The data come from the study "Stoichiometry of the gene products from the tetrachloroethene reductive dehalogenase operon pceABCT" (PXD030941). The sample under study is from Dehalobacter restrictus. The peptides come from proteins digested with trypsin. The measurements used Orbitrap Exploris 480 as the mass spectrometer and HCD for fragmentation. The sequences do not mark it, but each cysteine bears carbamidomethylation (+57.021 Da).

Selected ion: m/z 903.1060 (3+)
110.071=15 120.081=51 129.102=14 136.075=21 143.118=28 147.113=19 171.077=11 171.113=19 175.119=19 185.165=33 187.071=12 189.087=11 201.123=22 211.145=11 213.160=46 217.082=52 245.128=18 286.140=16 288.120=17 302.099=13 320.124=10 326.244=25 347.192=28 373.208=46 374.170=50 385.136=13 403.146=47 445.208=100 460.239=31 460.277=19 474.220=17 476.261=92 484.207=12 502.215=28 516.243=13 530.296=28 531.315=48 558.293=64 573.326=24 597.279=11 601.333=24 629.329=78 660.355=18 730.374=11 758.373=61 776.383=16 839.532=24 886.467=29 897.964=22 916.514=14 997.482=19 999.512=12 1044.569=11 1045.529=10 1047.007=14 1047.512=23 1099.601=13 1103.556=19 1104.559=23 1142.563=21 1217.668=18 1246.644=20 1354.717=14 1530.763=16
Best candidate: TDADVIVFCGVHFMAESAAILSPEK, 99%
Modifications: only the fixed ones
Calculated mass: 2706.3033 Da
Precursor mass error: -2.6 ppm
Share of listed intensity explained: 33%
Bonds covered: 13 of 24
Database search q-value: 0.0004
Taxon: Dehalobacter restrictus
Measured neutral mass: 2706.296 Da
Peak annotations:
110.071=15 [imm H] 120.081=51 [imm F] 129.102=14 [y1-18] 136.075=21 [unassigned] 143.118=28 [unassigned] 147.113=19 [y1] 171.077=11 [unassigned] 171.113=19 [unassigned] 175.119=19 [unassigned] 185.165=33 [unassigned] 187.071=12 [unassigned] 189.087=11 [a2] 201.123=22 [unassigned] 211.145=11 [unassigned] 213.160=46 [unassigned] 217.082=52 [b2] 245.128=18 [unassigned] 286.140=16 [int. ADV] 288.120=17 [b3] 302.099=13 [int. DAD] 320.124=10 [unassigned] 326.244=25 [unassigned] 347.192=28 [unassigned] 373.208=46 [y3] 374.170=50 [unassigned] 385.136=13 [b4-18] 403.146=47 [b4] 445.208=100 [unassigned] 460.239=31 [y4] 460.277=19 [unassigned] 474.220=17 [a5] 476.261=92 [unassigned] 484.207=12 [b5-18] 502.215=28 [b5] 516.243=13 [unassigned] 530.296=28 [unassigned] 531.315=48 [unassigned] 558.293=64 [unassigned] 573.326=24 [y5] 597.279=11 [unassigned] 601.333=24 [unassigned] 629.329=78 [unassigned] 660.355=18 [unassigned] 730.374=11 [unassigned] 758.373=61 [unassigned] 776.383=16 [unassigned] 839.532=24 [unassigned] 886.467=29 [unassigned] 897.964=22 [unassigned] 916.514=14 [unassigned] 997.482=19 [y18(2+)] 999.512=12 [unassigned] 1044.569=11 [y10] 1045.529=10 [unassigned] 1047.007=14 [y19(2+)] 1047.512=23 [y19(2+) iso1] 1099.601=13 [unassigned] 1103.556=19 [y20(2+)] 1104.559=23 [unassigned] 1142.563=21 [unassigned] 1217.668=18 [unassigned] 1246.644=20 [y12] 1354.717=14 [unassigned] 1530.763=16 [y14]